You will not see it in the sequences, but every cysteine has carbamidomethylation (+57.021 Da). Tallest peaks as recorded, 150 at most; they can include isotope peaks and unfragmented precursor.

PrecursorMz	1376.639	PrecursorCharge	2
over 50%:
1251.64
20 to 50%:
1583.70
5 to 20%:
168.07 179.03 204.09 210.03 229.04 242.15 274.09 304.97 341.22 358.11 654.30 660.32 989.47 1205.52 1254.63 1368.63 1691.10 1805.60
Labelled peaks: {"242.15": "b(2)", "341.22": "b(3)", "654.30": "b(6)-17", "660.32": "y(6)", "989.47": "y(9)", "1368.63": "y(12)", "1583.70": "y(14)"}
Peptide: QLVSNENGDLVSQYTDSLESQHAFA (0.90)
Elemental formula: C117H178N32O45
Monoisotopic mass: 2751.2624 Da
Bonds covered: 6 of 24
Source protein: Fibrinogen beta chain (LOC106578170, A0A1S3NAJ7)
Residues: 155-179
Organism: Salmo salar
Precursor neutral mass: 2751.263 Da
Specificity: one end was not made by the enzyme
Residues the ladder does not order: Q1-L2, S4-V11, S12-Q13, Y14-D16, S17-E19, S20-A25

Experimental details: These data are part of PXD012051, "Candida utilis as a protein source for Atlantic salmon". Sample from Salmo salar. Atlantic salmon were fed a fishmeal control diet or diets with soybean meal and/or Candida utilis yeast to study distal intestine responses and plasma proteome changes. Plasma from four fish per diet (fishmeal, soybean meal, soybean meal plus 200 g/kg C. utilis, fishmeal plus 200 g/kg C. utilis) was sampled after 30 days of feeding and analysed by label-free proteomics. Sample details: material: blood plasma. Cleavage enzyme: trypsin. Instrument for these spectra: Q Exactive.